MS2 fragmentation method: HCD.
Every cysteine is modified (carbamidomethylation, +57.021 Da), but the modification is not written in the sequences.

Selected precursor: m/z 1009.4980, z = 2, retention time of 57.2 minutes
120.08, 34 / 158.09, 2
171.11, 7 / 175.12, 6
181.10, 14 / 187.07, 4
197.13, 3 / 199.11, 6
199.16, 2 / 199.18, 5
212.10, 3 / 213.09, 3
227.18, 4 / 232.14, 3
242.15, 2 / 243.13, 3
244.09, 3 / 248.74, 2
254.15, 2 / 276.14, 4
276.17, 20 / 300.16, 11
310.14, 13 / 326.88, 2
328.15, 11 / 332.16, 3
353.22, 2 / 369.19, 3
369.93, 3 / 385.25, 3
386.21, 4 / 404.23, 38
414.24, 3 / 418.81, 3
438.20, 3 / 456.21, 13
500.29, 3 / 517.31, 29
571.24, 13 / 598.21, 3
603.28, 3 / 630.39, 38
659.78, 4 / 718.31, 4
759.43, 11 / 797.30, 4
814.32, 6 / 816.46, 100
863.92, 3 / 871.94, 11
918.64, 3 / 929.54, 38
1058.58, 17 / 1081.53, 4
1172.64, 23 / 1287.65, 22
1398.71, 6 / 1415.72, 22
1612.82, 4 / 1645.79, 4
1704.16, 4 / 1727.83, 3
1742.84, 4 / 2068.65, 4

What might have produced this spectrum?
GAFPTEQDNEIGELLQTR
Reliability: firm
Also possible: none in contention

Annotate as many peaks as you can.
m/z 120.08: Imm-F
m/z 158.09: y1-NH3
m/z 171.11: internal-IG
m/z 175.12: y1
m/z 181.10: internal-PT-H2O
m/z 187.07: internal-GE
m/z 199.11: internal-PT
m/z 199.18: internal-LL-CO
m/z 227.18: internal-LL
m/z 242.15: internal-LQ
m/z 243.13: internal-EI
m/z 244.09: internal-QD
m/z 276.14: b3
m/z 276.17: y2
m/z 300.16: internal-EIG
m/z 310.14: internal-PTE-H2O
m/z 328.15: internal-PTE
m/z 386.21: y3-H2O
m/z 404.23: y3
m/z 456.21: internal-PTEQ
m/z 500.29: y4-NH3
m/z 517.31: y4
m/z 571.24: internal-PTEQD
m/z 603.28: b6
m/z 630.39: y5
m/z 759.43: y6
m/z 816.46: y7
m/z 871.94: y15^2
m/z 929.54: y8
m/z 1058.58: y9
m/z 1172.64: y10
m/z 1287.65: y11
m/z 1415.72: y12
m/z 1645.79: y14
m/z 1742.84: b16

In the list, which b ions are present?
b3, b6 and b16.

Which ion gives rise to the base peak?
Assignment for m/z 816.46: y7, i.e. the last 7 residues (GELLQTR), charge 1+.

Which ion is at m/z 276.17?
m/z 276.17 is due to y2, that is, the last 2 residues (TR), charge 1+.